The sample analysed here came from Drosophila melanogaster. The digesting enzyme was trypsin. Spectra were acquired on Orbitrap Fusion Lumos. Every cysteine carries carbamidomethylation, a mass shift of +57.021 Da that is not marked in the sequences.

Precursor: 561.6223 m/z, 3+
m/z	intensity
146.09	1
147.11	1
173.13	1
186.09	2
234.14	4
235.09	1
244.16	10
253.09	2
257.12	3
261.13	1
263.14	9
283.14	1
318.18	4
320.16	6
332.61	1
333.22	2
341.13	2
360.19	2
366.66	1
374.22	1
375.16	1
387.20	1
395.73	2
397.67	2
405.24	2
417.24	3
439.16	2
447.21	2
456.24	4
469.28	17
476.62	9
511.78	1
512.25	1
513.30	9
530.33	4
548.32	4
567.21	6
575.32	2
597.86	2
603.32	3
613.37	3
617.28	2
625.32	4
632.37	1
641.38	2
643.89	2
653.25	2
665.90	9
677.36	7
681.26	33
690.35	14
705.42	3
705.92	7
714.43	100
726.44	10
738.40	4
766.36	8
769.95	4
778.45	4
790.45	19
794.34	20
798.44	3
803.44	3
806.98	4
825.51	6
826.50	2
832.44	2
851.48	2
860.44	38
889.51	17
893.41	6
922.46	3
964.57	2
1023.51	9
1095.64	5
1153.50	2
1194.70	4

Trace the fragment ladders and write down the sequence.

Precursor neutral mass is 1681.845 Da (m/z 561.6223, charge state 3+).

y-ion ladder, read starting at the C-terminus, from H2O plus a proton (19.018):
y1 147.11: +128.09 = K
y3 318.18: +171.07 = a mass that would fit G + N
y4 417.24: +99.06 = V
y5 530.33: +113.09 = L/I
y6 677.36: +147.03 = M(+15.99)
y7 790.45: +113.09 = L/I
y8 889.51: +99.06 = V
Last y ion to whole peptide (MH+): 793.34 = unidentified residues

Beginning at a proton (1.007), read the b ions from the N-terminus:
b2 253.09: +252.08 = a mass that would fit D + H
b(n) 439.16: +186.07 = a mass that would fit W, or A + D, or E + G
b(n) 567.21: +128.05 = Q
b(n) 681.26: +114.05 = N
b(n) 794.34: +113.08 = L/I
b(n) 893.41: +99.07 = V

These singly charged ions give only part of the sequence: (252.08 Da)(186.07 Da)QNLVLM(ox)LV(171.07 Da)K. Leu and Ile weigh the same, so both are written L.

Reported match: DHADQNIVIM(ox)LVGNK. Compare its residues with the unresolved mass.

Gap 252.08 -> DH (252.086)
Gap 186.07 -> AD (186.064)
Gap 171.07 -> GN (171.064)
Whole peptide: calculated 1681.846 Da, measured 1681.845.

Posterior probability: 99%
Ion assignments: 147.11 = y1, 253.09 = b2, 318.18 = y3, 332.61 = b6-NH3^2, 341.13 = b6^2, 360.19 = internal-VIM(ox), 395.73 = y7^2, 397.67 = b7^2, 417.24 = y4, 439.16 = b4, 447.21 = b8^2, 513.30 = y5-NH3, 530.33 = y5, 567.21 = b5, 677.36 = y6, 681.26 = b6, 726.44 = y7-CH4SO, 790.45 = y7, 794.34 = b7, 825.51 = y8-CH4SO, 889.51 = y8, 893.41 = b8
Another precursor seems to contribute: VYGISFPDPK [z=2] - 244.16 = y2, 263.14 = b2, 320.16 = b3, 690.35 = y6, 860.44 = y8, 1023.51 = y9